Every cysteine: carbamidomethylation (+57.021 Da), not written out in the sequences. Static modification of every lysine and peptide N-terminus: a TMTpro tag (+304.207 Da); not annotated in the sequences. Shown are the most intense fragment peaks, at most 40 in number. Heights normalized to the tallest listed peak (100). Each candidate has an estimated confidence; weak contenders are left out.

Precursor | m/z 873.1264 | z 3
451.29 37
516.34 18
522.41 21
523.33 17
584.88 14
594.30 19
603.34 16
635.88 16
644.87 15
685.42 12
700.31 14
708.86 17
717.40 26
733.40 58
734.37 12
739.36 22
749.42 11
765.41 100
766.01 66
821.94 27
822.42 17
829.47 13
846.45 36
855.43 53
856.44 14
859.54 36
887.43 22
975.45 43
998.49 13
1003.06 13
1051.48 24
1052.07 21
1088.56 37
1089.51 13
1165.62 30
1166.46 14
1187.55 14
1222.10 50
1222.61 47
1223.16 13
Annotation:
| m/z | ion |
|---|---|
| 516.34 | y4 |
| 603.34 | y5 |
| 717.40 | y6 |
| 846.45 | y7 |
| 975.45 | y8 |
| 733.40 | b4 |
| 1187.55 | b8 |
| 644.87 | b9++ |
| 708.86 | b10++ |
| 821.94 | b12++ |
| 1051.48 | b16++ |
| 1165.62 | b18++ |
| 1222.10 | b19++ |
| 765.41 | y13++ or b11++ |
| 1088.56 | y9 or b7 |
| 734.37 | b4 isotope |
Sequences that fit:
#1 AM[+15.9949]PLPEEVTQILEENSDLIR [0.99]
Elemental formula: C107[13C]7H190N26[15N]2O39S | Precursor error: -2.6 ppm | Intensity explained: 49% | Cleavages seen: 11 of 19 | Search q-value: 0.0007 | Precursor neutral mass: 2616.357 Da | Stretches of unproven order: A1-L4, P5-V8, D17-L18

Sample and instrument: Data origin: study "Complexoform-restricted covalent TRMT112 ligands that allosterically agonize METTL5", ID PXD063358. Species: Homo sapiens. The sample: strain: Ramos; material: cells; extract: streptavidin enrichment of probe-labelled proteins (protein-directed ABPP); method: TMT multiplex, MS3, Orbitrap; multiplexed conditions: DMSO or competitors FWG-1A, FWG-1B, FWG-2A, FWG-2B (50 µM, 3 h) followed by alkyne probes FWG-3A, FWG-3B, FWG-4A, FWG-4B (10 µM, 1 h); fraction: 06. Protease: trypsin. Peptides were fragmented with CID. Fragment tolerance: 0.5 m/z.